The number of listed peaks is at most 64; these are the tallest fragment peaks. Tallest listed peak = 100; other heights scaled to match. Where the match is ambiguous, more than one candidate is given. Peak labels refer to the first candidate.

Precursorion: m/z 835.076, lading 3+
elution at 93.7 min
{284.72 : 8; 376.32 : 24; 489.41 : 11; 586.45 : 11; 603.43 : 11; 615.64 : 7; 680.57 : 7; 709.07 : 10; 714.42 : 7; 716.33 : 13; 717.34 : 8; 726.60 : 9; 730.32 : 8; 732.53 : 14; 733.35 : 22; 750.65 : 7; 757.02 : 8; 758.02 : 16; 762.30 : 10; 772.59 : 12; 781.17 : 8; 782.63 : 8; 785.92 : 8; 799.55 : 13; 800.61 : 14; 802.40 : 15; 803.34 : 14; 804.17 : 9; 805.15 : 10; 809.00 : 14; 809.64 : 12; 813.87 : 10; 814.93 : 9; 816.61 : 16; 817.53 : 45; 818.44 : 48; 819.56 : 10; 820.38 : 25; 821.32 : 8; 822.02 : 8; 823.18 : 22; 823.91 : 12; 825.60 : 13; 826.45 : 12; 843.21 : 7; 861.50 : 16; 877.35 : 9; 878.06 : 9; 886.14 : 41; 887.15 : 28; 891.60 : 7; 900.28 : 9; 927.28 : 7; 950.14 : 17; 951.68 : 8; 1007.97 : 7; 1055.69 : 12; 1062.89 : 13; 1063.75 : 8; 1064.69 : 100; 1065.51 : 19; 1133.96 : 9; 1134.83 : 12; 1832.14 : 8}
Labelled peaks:
- 376.32: y1 +K[+229.1629]
- 489.41: y2 +L
- 603.43: y3 +N
- 732.53: y4 +E
- 861.50: y5 +E
- 680.57: y9^2
- 886.14: y13^2
- 950.14: y15^2 +GA
- 733.35: b7
- 820.38: b8 +S
- 758.02: b14^2
- 822.02: b15^2 +Q
- 1007.97: b18^2 +EEN
- 1064.69: b19^2 +L
- 586.45: y3-NH3
- 714.42: y4-H2O
- 716.33: b7-NH3
- 802.40: b8-H2O
- 1055.69: b19-H2O^2
- 717.34: b7-NH3+i
- 821.32: b8+i
ID: NC[+57.0215]GC[+57.0215]LGASPNLEQLQEENLK[+229.1629]
ID confidence: secure, 99%
Formula: C100[13C]4H172N29[15N]O37S2
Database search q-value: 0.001
Source protein: Arginine--tRNA ligase, cytoplasmic (RARS1, P54136)
Protein positions: 31-50
Taxon: Homo sapiens
Precursor neutral mass: 2502.206 Da

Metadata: The origin of the sample is Homo sapiens. The study identifies LRMDA as a Commander (Retriever) binding protein that links Commander to RAB32, and tests its role in melanosome biogenesis and oculocutaneous albinism type 7. GFP-trap interactomes of GFP-LRMDA (wild type and point mutants) versus GFP in RPE1-hTERT cells, and of GFP-VPS26C in MNT1 melanocytes, were quantified with TMT multiplexed proteomics. The sample: material: GFP-trap pulldown from cultured cells; treatment: GFP-trap pull-down; method: TMT 10plex, high-pH fractionated, SPS-MS3, Proteome Discoverer result file. Digestion enzyme: trypsin. The method of fragmentation was CID. The fragment scans are low resolution (about ±0.5 m/z).